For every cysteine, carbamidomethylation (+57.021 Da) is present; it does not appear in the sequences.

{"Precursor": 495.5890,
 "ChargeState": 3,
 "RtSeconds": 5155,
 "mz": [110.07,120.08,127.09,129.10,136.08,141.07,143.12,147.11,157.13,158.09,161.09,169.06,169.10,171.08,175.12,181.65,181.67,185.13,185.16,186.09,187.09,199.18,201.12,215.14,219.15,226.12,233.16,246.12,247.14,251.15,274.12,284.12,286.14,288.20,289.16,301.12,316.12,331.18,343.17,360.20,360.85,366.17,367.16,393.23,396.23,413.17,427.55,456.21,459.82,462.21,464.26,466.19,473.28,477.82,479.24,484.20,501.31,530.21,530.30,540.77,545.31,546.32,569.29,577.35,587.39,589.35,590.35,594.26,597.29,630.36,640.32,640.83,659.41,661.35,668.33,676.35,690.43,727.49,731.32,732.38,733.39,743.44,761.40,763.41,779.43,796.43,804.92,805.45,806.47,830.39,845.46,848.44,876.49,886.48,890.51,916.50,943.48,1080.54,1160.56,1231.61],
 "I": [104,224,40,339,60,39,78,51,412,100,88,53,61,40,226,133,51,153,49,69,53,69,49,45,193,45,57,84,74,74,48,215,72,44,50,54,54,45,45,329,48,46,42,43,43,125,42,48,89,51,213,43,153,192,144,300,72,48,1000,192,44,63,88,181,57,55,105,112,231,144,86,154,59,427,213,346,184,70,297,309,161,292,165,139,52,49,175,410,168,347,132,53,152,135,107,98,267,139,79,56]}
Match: GVPADEALAMGLANR - almost certain
Mods: none | Formula: C62H105N19O21S | Calculated monoisotopic mass: 1483.7453 Da | Precursor mass error: -0.1 ppm | From protein: Probable enoyl-CoA hydratase EchA5 (Enoyl hydrase) (Unsaturated acyl-CoA hydratase) (Crotonase) (echA5, I6Y4E8) | Precursor neutral mass: 1483.745 Da
Peak annotations: 129.10 a2, 158.09 y1-NH3, 175.12 y1, 284.12 int(PAD), 289.16 y2, 316.12 int(ADE), 331.18 y6(2+), 343.17 y3-NH3, 360.20 y3, 413.17 int(PADE), 473.28 y4, 484.20 int(PADEA), 530.30 y5, 661.35 y6, 732.38 y7, 845.46 y8, 916.50 y9, 1160.56 y11, 1231.61 y12
Looks chimeric with: NADLLAFAR, charge 2, m/z 495.77; its peaks: 186.09 b2, 301.12 b3, 393.23 y3, 464.26 y4, 577.35 y5, 690.43 y6, 805.45 y7, 876.49 y8

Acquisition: Biological source: Mycobacterium tuberculosis H37Rv. The enzyme used for digestion was trypsin. The measurements were made on Orbitrap Eclipse.